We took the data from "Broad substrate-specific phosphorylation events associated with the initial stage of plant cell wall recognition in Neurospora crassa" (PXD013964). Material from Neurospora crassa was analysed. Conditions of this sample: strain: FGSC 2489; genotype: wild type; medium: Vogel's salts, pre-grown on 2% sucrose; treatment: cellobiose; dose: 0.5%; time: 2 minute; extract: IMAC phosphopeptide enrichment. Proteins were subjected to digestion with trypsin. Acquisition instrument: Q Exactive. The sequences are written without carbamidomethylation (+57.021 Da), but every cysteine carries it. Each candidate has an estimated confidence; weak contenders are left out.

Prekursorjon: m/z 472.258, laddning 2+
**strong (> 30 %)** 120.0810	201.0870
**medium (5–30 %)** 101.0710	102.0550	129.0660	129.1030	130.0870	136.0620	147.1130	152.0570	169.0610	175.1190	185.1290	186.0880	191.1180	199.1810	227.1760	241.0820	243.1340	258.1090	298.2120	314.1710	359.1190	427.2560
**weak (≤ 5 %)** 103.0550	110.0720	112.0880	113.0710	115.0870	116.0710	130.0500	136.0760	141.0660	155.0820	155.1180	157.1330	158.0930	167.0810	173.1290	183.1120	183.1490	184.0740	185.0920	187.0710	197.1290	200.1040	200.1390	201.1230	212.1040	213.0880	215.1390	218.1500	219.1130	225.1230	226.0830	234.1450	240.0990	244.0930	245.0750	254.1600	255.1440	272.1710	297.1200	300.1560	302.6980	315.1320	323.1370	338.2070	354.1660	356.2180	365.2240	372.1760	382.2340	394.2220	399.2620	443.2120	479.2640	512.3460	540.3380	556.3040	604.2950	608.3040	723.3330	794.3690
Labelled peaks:
147.1130,y1
243.1340,b2
372.1760,b3
443.2120,b4
129.1030,y1-H2O
130.0870,y1-NH3
225.1230,b2-H2O
354.1660,b3-H2O
102.0550,a1
215.1390,a2
Suggested sequence: ELEAPKEK, probability 0.90
PTMs: none
Molecular formula: C41H70N10O15
Explained intensity: 13%
Bonds covered: 4 of 7
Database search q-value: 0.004
Source protein: E3 ubiquitin-protein ligase TOM1-like (B11B22.010, Q9P4Z1)
Protein positions: 3419-3426
Measured neutral mass: 942.501 Da
Order not fixed by the main ion series: E1-L2, P5-E7